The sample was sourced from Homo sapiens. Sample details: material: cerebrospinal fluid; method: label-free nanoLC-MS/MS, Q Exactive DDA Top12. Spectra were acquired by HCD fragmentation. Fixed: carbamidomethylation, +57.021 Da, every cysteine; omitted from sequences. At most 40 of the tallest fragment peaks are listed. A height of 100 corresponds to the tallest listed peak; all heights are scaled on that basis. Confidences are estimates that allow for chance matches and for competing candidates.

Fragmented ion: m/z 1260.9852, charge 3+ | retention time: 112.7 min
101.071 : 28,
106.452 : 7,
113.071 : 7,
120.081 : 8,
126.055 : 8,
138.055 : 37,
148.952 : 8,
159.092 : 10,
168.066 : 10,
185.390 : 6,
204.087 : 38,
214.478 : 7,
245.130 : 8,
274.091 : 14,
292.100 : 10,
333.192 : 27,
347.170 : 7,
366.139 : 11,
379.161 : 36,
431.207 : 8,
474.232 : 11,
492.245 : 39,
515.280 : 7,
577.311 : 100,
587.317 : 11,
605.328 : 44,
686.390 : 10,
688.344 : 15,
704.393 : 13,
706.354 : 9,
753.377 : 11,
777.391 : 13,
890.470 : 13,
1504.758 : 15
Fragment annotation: Imm-Q 101.071, Imm-F 120.081, Imm-W 159.092, y2 333.192, internal-AQF 347.170, b3 379.161, internal-PFW 431.207, b4-18 474.232, b4 492.245, y4 577.311, b5-18 587.317, b5 605.328, b6-18 686.390, y5-18 688.344, b6 704.393, y5 706.354, y6 777.391, y7 890.470
Proposed sequence: SYQLLVVENTVEVAQFINNNPEFLQLAEPFWK selected as M+1
Confidence in the match: high, 90%
Mods: none; Theoretical neutral mass: 3778.9247 Da; Source protein: Complement component C7 (C7, P10643); Residues: 247-278; Taxon: Homo sapiens